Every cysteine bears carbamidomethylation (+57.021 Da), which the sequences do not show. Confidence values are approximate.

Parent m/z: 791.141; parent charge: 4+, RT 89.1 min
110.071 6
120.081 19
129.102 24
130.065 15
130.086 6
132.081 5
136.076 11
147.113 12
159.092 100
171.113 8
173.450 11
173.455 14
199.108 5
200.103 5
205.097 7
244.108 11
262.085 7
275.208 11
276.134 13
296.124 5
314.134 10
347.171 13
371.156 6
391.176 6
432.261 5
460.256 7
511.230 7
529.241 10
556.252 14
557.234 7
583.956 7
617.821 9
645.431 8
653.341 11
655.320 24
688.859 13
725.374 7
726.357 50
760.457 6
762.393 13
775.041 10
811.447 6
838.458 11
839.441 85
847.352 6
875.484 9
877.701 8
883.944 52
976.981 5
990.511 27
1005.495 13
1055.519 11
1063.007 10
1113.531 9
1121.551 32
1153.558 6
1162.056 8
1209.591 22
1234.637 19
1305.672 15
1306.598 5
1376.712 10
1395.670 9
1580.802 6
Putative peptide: N(deam)GVFHVALPTDGWWGFAALMDDDEKIKK
ID confidence: high, 90%
Chemical formula: C146H213N35O42S; Matched intensity: 83%; Protein: Periplasmic component of nickel/cobalt ECF transporter, NikK (SMUL_1631, A0AA86AMC1); Location: 200-227
Matched peaks:
  110.071 imm(H)
  120.081 imm(F)
  129.102 y1-H2O
  130.086 y1-NH3
  147.113 y1
  159.092 imm(W)
  171.113 int(VA)
  199.108 int(PT)
  205.097 int(GF)
  244.108 int(GW)
  275.208 y2
  276.134 int(GFA)
  296.124 int(PTD-H2O)
  314.134 int(PTD)
  347.171 int(GFAA)
  371.156 int(PTDG)
  391.176 int(WGF)
  556.252 b5
  557.234 int(PTDGW)
  617.821 y10++
  645.431 y5
  653.341 y11++
  655.320 b6
  688.859 y12++
  726.357 b7
  760.457 y6
  762.393 y13++
  775.041 y20+++
  811.447 a8
  839.441 b8
  875.484 y7
  883.944 y15++
  976.981 y16++
  990.511 y8
  1005.495 y17++
  1063.007 y18++
  1113.531 y19++
  1121.551 y9
  1162.056 y20++
  1209.591 b12
  1234.637 y10
  1305.672 y11
  1376.712 y12
  1395.670 b13
  1580.802 y14

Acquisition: The study covers Sulfurospirillum multivorans and Sulfurospirillum cavolei NBRC 109482. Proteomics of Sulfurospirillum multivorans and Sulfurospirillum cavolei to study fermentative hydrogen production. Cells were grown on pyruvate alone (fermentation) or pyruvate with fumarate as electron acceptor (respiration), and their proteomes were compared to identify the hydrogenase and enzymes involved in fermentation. Conditions of this sample: material: cells; extract: crude extract, short SDS gel cleanup. Digestion was done with trypsin. Data were collected with HCD fragmentation on Orbitrap Fusion.